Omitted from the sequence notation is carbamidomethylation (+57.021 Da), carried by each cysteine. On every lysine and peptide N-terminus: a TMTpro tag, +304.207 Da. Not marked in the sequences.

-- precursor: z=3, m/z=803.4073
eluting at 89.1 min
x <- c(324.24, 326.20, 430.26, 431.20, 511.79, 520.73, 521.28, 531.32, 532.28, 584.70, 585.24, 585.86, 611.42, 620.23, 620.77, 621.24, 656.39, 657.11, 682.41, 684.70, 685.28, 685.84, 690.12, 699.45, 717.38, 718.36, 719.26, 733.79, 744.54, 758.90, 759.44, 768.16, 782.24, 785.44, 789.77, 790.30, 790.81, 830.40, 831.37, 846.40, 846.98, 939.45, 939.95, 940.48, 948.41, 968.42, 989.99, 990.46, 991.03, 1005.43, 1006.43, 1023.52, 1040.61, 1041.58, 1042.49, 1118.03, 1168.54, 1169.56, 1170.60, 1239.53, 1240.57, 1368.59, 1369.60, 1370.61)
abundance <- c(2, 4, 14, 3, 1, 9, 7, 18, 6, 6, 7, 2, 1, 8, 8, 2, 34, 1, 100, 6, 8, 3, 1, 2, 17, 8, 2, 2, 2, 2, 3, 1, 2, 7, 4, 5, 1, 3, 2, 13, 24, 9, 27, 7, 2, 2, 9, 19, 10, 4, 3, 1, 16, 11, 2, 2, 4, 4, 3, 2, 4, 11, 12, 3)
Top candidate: YSTEYGYAEPLLWTPASR
ID confidence: 0.99
Chemical formula: C106[13C]7H163N23[15N]2O33
Calculated mass: 2407.2021 Da
Mass error: -0.8 ppm
Explained intensity: 54%
Bonds covered: 10 of 17
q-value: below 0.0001
Protein's organism: Streptomyces formicae
Neutral mass: 2407.200 Da
Order not fixed by the main ion series: Y1-T3, Y5-G6, P10-L11, P15-R18
Matched peaks: 430.26 (y4), 531.32 (y5 +T), 717.38 (y6 +W), 830.40 (y7 +L), 1040.61 (y9 +PL), 520.73 (y9^2+), 1169.56 (y10 +E), 585.24 (y10^2+), 1240.57 (y11 +A), 620.77 (y11^2+), 656.39 (b3 +YST), 785.44 (b4 +E), 1005.43 (b6 +YG), 1168.54 (b7 +Y), 1239.53 (b8 +A), 1368.59 (b9 +E), 685.28 (b9^2+), 846.40 (b12^2+ +PLL), 939.95 (b13^2+ +W), 990.46 (b14^2+ +T), 431.20 (y4 M+1), 532.28 (y5 M+1), 718.36 (y6 M+1), 831.37 (y7 M+1), 1006.43 (b6 M+1), 1041.58 (y9 M+1), 1170.60 (y10 M+1), 1369.60 (b9 M+1)

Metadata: The material is from Streptomyces formicae. Conditions of this sample: material: whole-cell biomass; medium: SFM agar; time: 5 days growth. Proteins were cut into peptides with trypsin. MS/MS on Orbitrap Eclipse, fragmentation by CID. Low-resolution MS/MS; allow 0.5 m/z on fragment masses.